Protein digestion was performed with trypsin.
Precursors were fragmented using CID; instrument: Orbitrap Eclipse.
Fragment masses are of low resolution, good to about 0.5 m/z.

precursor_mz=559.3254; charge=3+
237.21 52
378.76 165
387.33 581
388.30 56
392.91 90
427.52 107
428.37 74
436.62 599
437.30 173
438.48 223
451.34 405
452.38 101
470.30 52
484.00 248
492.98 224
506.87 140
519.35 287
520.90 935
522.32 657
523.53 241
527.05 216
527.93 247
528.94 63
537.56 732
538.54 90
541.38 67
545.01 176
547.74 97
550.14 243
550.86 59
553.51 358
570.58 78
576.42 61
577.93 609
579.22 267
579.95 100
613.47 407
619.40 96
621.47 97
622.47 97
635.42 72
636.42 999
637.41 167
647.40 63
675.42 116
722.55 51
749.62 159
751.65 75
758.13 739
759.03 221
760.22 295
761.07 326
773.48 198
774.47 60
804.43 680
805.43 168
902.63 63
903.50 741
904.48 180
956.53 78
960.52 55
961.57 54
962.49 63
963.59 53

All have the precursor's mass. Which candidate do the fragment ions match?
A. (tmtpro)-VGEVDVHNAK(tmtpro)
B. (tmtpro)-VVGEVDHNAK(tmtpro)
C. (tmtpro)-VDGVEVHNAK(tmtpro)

The peptide is (tmtpro)-VDGVEVHNAK(tmtpro) (C). The number of matched b and y ions is 11 for A, 9 for B and 16 for C.

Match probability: 0.99
Fragment annotation: y1 at 451.34 | y2 at 522.32 | y3 at 636.42 | y4 at 773.48 | y4++ at 387.33 | y5++ at 436.62 | y7++ at 550.86 | y8++ at 579.22 | b2 at 519.35 | b3 at 576.42 | b4 at 675.42 | b5 at 804.43 | b6 at 903.50 | b7++ at 520.90 | b8++ at 577.93 | b9++ at 613.47 | y3-NH3 at 619.40 | a4 at 647.40 | prec-H2O+++ at 553.51 | y3 iso1 at 637.41 | y4 iso1 at 774.47 | b5 iso1 at 805.43 | b6 iso1 at 904.48